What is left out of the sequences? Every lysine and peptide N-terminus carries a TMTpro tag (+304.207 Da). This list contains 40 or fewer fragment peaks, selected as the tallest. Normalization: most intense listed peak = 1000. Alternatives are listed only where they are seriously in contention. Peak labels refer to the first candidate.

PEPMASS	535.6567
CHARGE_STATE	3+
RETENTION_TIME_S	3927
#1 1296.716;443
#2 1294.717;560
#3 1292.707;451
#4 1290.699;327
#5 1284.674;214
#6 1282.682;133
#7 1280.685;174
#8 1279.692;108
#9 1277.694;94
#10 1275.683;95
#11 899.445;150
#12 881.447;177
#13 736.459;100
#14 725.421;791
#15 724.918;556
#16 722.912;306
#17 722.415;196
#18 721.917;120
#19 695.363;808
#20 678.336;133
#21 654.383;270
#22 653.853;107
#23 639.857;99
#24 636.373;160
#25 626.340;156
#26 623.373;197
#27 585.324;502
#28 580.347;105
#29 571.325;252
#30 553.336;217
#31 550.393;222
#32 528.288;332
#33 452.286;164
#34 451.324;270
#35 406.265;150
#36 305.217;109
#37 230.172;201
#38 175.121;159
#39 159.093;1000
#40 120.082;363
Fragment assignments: y1 451.32; y2 550.39; b1 452.29; b2 580.35; b6^2 528.29; imm F 120.08; cleaved tag 305.22
First choice: FQGRFDVK, probability 90%
Monoisotopic mass: 1603.9332 Da | Intensity explained: 14% | Bonds covered: 4 of 7 | Residues the ladder does not order: G3-D6

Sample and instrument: Species: Mus musculus. Neocortex tissue fractions run on short gels, in-gel trypsin digestion, TMT 18-plex labelling, pooling, basic pH reverse phase fractionation, nano C18 LC-MS/MS (90 min gradient) in data-dependent HCD mode on an Orbitrap. Conditions of this sample: run type: fraction series; material: neocortex; fraction: basic pH fraction 20. Protein cleavage by trypsin. Fragment spectra were generated by HCD and measured on Orbitrap Exploris 480.